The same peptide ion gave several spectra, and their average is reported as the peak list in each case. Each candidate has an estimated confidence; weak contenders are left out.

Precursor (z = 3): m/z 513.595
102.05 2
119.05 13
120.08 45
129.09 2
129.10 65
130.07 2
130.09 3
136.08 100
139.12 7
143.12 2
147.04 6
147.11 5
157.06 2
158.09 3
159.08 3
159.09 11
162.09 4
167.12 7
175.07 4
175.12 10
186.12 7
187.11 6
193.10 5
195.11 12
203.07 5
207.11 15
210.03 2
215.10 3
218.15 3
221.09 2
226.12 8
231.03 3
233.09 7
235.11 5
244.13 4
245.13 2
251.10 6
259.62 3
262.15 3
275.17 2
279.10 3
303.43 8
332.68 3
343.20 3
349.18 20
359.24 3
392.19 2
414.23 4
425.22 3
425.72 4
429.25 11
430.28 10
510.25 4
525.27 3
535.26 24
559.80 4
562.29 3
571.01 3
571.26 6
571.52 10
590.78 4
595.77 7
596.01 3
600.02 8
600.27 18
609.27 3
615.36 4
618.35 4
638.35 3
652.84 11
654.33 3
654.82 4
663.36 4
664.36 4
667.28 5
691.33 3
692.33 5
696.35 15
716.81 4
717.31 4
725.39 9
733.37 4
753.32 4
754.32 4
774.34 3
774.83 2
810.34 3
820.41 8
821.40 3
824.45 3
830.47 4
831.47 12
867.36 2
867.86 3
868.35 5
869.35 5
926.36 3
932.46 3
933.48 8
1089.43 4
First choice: FSGEGKLSN[+0.9840]GELTAK
Probability: 0.99
Calculated monoisotopic mass: 1537.7624 Da
Residues whose order the peaks leave open: G3-E4, G5-K6, G10-T13
Explained peaks: 102.05 Imm-E; 120.08 Imm-F; 129.10 y1-H2O; 130.09 y1-NH3; 147.11 y1; 207.11 a2; 218.15 y2; 235.11 b2; 559.80 y11²⁺; 618.35 y6; 652.84 y13²⁺; 696.35 y14²⁺; 733.37 y7; 820.41 y8; 821.40 y8+i; 933.48 y9

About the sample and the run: Material from Escherichia coli was analysed. How were the ions fragmented? By HCD.